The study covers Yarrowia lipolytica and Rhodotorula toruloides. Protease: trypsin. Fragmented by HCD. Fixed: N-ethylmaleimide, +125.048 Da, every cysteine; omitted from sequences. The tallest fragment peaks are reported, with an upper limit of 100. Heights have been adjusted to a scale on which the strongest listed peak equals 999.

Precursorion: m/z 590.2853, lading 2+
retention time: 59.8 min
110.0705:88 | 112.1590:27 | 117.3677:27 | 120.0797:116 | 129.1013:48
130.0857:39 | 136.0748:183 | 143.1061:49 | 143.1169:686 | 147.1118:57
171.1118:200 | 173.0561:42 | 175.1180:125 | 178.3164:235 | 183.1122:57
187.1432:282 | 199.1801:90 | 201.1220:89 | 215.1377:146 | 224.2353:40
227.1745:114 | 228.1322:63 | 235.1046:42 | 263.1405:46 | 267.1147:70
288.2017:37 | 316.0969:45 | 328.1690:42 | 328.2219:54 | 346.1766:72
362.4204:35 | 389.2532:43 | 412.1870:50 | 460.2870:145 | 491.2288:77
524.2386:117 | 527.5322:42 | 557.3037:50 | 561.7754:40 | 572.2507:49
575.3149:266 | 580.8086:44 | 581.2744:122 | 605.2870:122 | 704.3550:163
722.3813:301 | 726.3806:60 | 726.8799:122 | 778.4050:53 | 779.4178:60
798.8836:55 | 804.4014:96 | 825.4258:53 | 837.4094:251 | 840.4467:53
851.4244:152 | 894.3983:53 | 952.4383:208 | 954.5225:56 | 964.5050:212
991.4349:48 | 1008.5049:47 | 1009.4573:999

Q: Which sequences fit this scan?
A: GLGDDFDATLR
Estimated confidence: 99%
Not ruled out: nothing close

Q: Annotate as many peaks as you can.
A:
m/z 175.1180: y1
m/z 288.2017: y2
m/z 389.2532: y3
m/z 460.2870: y4
m/z 575.3149: y5
m/z 722.3813: y6
m/z 837.4094: y7
m/z 952.4383: y8
m/z 1009.4573: y9
m/z 561.7754: y10++
m/z 171.1118: b2
m/z 228.1322: b3
m/z 557.3037: y5-H2O
m/z 991.4349: y9-H2O
m/z 143.1169: a2
m/z 581.2744: precursor-H2O++
m/z 173.0561: int. GD
m/z 187.1432: int. TL-CO
m/z 215.1377: int. TL
m/z 120.0797: F immonium

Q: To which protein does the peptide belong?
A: BY PROTMAP: gi|342321065|gb|EGU13003.1| Proteophosphoglycan ppg4 [Rhodotorula glutinis ATCC 204091] (FGENESH: predicted gene_5.587, A0A0K3CJ11, Rhodotorula toruloides), residues 560 to 570 (other genes whose proteins hold it: 2).